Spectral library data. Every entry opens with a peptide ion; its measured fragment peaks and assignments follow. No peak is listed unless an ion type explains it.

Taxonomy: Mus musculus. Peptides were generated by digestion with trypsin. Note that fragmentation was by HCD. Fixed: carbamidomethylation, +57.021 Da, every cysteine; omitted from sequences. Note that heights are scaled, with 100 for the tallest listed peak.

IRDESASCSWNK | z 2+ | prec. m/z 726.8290
129.102   94 <y1-H2O>
130.086   26 <y1-NH3>
133.043   4 <Imm-C(cam)>
147.113   31 <y1>
159.092   100 <Imm-W>
243.145   5 <y2-H2O>
244.129   27 <y2-NH3>
246.124   5 <SW-CO internal>
248.070   4 <SC internal>
253.166   21 <b2-NH3>
261.156   50 <y2>
270.192   12 <b2>
274.119   9 <SW internal>
385.220   11 <b3>
447.234   3 <y3>
486.266   4 <a4>
514.263   12 <b4>
601.291   4 <b5>
644.334   10 <a6>
672.330   16 <b6>
718.323   4 <precursor-NH3^2>
731.365   4 <a7>
741.351   5 <b7-H2O>
759.365   15 <b7>
891.396   9 <a8>
919.390   11 <b8>
978.429   39 <a9>
988.412   14 <b9-H2O>
1006.425   37 <b9>
1164.511   39 <a10>
1192.502   10 <b10>
1306.547   8 <b11>
Conf.: confident

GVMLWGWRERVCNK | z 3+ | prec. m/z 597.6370
104.053   34 <Imm-M>
129.102   100 <a2>
130.086   5 <y1-NH3>
133.043   2 <Imm-C(cam)>
147.113   4 <y1>
157.097   15 <b2>
159.092   20 <Imm-W>
217.137   18 <ML-CO internal>
244.109   2 <WG internal>
244.130   1 <y2-NH3>
245.132   4 <ML internal>
261.156   4 <y2>
272.175   3 <LW-CO internal>
288.138   9 <b3>
300.170   2 <LW internal>
421.186   3 <y3>
488.233   1 <MLWG internal>
520.256   1 <y4>
545.606   2 <y12^3>
545.941   3 <y12^3 isotope>
586.288   1 <WGWR internal>
594.289   3 <y9-NH3^2>
602.804   6 <y9^2>
676.356   2 <y5>
686.838   2 <y10-H2O^2>
687.331   10 <y10-NH3^2>
695.843   22 <y10^2>
743.380   2 <y11-H2O^2>
743.874   6 <y11-NH3^2>
744.375   6 <y11-NH3^2 isotope>
752.385   23 <y11^2>
805.399   2 <y6>
808.899   5 <y12-H2O^2>
809.394   12 <y12-NH3^2>
817.905   38 <y12^2>
818.407   43 <y12^2 isotope>
1187.576   2 <y9-NH3>
1373.656   1 <y10-NH3>
Conf.: confident

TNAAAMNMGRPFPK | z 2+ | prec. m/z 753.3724
104.053   15 <Imm-M>
115.087   5 <AA-CO internal>
129.102   55 <y1-H2O>
130.087   30 <y1-NH3>
143.082   4 <AA internal>
147.113   43 <y1>
186.088   10 <NA internal>
199.071   8 <b2-NH3>
216.098   100 <b2>
226.155   12 <y2-H2O>
244.166   39 <y2>
257.124   9 <NAA internal>
270.109   8 <b3-NH3>
287.135   72 <b3>
341.145   14 <b4-NH3>
358.172   14 <b4>
488.288   10 <y4>
701.411   20 <y6>
832.450   17 <y7>
929.464   10 <y8-NH3>
946.492   35 <y8>
1060.505   4 <y9-NH3>
1077.534   30 <y9>
1148.573   33 <y10>
1219.605   15 <y11>
1290.636   10 <y12>
Conf.: confident

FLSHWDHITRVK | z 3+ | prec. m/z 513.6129
110.072   29 <Imm-H>
120.081   100 <Imm-F>
129.102   16 <y1-H2O>
130.086   6 <y1-NH3>
147.113   7 <y1>
159.092   4 <Imm-W>
173.129   2 <LS-CO internal>
197.103   4 <SH-CO internal>
201.124   1 <LS internal>
207.088   2 <SH-H2O internal>
223.156   1 <HI-CO internal>
225.098   29 <SH internal>
233.165   26 <a2>
251.150   2 <HI internal>
253.093   3 <DH internal>
261.160   4 <b2>
296.151   2 <HW-CO internal>
320.172   2 <LSH-H2O internal>
324.146   2 <HW internal>
338.182   3 <LSH internal>
377.241   3 <y6^2>
402.282   2 <y3>
411.177   4 <SHW internal>
434.755   1 <y7^2>
439.173   3 <HWD internal>
503.330   11 <y4>
519.286   1 <y8-NH3^2>
526.205   3 <SHWD internal>
527.793   3 <y8^2>
596.323   3 <y9^2>
599.388   2 <y5-NH3>
616.414   7 <y5>
639.839   7 <y10^2>
696.378   2 <y11^2>
736.450   2 <y6-NH3>
753.472   13 <y6>
851.477   1 <y7-NH3>
868.501   8 <y7>
1037.559   1 <y8-NH3>
1054.577   8 <y8>
Conf.: confident